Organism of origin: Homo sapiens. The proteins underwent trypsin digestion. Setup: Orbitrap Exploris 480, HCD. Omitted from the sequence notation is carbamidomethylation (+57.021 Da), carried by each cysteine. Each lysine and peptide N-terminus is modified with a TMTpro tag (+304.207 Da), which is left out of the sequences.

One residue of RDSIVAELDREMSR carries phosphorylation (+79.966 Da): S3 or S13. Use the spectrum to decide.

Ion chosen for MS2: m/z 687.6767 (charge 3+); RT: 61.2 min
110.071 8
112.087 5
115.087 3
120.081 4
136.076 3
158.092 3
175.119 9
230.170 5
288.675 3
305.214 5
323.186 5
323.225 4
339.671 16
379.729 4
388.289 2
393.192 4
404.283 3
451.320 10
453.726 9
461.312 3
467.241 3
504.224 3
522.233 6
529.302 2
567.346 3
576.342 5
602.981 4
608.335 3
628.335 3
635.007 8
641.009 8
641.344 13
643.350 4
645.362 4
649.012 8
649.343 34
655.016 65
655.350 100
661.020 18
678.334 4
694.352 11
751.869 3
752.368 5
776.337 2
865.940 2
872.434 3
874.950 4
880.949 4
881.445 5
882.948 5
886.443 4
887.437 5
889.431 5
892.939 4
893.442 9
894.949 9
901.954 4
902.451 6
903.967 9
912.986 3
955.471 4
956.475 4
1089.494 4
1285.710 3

The modified residue is S3: RDS(ph)IVAELDREMSR. The signal assigned to y5^2 at 339.671, y7^2 at 453.726 and y4 at 522.233 is compatible with S3 and not with S13.

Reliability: 99%
Ion assignments: imm. R-NH3 112.087; y1-NH3 158.092; y1 175.119; b2^2 288.675; intact tag 305.214; b3-H3PO4^2 323.186; y5^2 339.671; b4-H3PO4^2 379.729; y3 393.192; y7^2 453.726; b1 461.312; y4-H2O 504.224; y4 522.233; b7-H3PO4^2 529.302; b2 576.342; b3-H3PO4 645.362; prec-H3PO4^3 655.016; prec-H3PO4^3 iso1 655.350; y5 678.334; y12-H3PO4^2 694.352; y13-H3PO4^2 751.869; y6-NH3 776.337; y9-NH3 1089.494; b9-H3PO4 1285.710